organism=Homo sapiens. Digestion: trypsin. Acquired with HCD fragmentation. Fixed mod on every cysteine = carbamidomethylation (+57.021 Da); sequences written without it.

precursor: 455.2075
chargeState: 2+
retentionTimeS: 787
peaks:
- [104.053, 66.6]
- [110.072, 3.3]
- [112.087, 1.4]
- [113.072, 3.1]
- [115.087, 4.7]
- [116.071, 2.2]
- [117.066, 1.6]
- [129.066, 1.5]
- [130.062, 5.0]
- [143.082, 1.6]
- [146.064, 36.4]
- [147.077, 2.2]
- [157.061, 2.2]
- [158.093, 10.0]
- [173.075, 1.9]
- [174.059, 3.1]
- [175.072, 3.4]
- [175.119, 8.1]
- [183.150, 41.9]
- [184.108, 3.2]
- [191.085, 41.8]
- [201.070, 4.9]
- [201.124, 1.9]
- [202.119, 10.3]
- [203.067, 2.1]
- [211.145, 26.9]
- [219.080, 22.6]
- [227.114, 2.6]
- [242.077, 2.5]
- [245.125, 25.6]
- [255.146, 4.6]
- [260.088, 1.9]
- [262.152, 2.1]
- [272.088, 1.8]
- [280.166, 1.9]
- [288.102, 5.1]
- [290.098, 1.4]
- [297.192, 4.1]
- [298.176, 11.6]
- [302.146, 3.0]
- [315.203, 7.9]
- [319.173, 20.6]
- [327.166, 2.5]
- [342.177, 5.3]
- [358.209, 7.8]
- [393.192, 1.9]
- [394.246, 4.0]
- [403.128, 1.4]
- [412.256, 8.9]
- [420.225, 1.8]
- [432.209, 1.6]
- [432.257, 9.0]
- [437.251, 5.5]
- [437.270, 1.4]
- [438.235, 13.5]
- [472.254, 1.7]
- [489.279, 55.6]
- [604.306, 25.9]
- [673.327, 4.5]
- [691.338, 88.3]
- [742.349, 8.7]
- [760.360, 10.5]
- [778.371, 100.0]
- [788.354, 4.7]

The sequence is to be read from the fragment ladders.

For precursor m/z 455.2075 and charge 2+: neutral mass 908.400 Da.

y series, C-terminal residue first, counted from water plus a proton (19.018):
y1 175.119: +156.101 = R
y2 262.152: +87.033 = S
y3 319.173: +57.021 = G
y4 432.257: +113.084 = L/I
y5 489.279: +57.022 = G
y6 604.306: +115.027 = D
y7 691.338: +87.032 = S
y8 778.371: +87.033 = S
Delta (MH+ - last y): 131.04 = M

With a calculated mass of 908.402 Da, MSSDGLGSR is the matched peptide. Caveat: nothing in these steps tells L from I.

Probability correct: 99%
Peak assignments: {"104.053": "imm(M)", "112.087": "imm(R-NH3)", "147.077": "int. SS-CO", "157.061": "int. SS-H2O", "158.093": "y1-NH3+", "175.072": "int. SS", "175.119": "y1+", "191.085": "a2+", "201.070": "b2-H2O+", "203.067": "int. SD", "219.080": "b2+", "242.077": "int. SDG-H2O", "245.125": "y2-NH3+", "260.088": "int. SDG", "262.152": "y2+", "272.088": "int. SSD-H2O", "288.102": "b3-H2O+", "290.098": "int. SSD", "302.146": "y3-NH3+", "319.173": "y3+", "403.128": "b4-H2O+", "432.257": "y4+", "472.254": "y5-NH3+", "489.279": "y5+", "604.306": "y6+", "673.327": "y7-H2O+", "691.338": "y7+", "760.360": "y8-H2O+", "778.371": "y8+"}